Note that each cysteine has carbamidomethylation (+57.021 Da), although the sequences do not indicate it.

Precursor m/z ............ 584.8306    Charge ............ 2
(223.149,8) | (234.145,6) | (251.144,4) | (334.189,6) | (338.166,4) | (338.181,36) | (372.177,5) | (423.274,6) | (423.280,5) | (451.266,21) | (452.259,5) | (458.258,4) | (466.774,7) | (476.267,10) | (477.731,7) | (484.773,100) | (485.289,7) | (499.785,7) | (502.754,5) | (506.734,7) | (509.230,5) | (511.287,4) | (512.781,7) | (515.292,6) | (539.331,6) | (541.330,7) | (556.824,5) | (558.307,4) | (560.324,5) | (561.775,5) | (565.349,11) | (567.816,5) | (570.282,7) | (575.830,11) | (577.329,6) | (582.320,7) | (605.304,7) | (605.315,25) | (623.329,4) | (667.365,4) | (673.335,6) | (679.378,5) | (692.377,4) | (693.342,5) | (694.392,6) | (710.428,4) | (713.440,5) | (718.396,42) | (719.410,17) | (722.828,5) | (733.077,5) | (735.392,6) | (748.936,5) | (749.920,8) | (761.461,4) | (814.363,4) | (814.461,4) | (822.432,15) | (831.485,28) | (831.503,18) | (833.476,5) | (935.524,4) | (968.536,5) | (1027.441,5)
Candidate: SLHILEELSK (0.99)
Chemical formula: C52H89N13O17
Mass error: -2.8 ppm
Share of listed intensity explained: 52%
Source protein: Uncharacterized protein (NEF87_004809, A0ABY6I1E4)
Residues: 109-118
Protein's organism: Candidatus Lokiarchaeum
Observed mass: 1167.647 Da
Residues whose order the peaks leave open: S1-L2, S9-K10
Peak assignments: {"y2": 234.145, "y4": 476.267, "y5": 605.315, "y6": 718.396, "y7": 831.485, "y8": 968.536, "y8^2+": 484.773, "b3": 338.181, "b4": 451.266, "b7": 822.432, "b8": 935.524, "y4-H2O": 458.258, "y7-NH3": 814.461, "a4": 423.274, "prec-H2O^2+": 575.830, "internal LEE": 372.177}

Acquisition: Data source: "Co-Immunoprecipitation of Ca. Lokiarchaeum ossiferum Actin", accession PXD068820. Sample source (organism): Candidatus Lokiarchaeum ossiferum. The sample: material: formaldehyde-crosslinked cell lysate; treatment: anti-Lokiactin antibody pull-down; extract: immunoprecipitation, on-bead digest. Proteins were proteolysed with trypsin. Acquisition was done on timsTOF HT.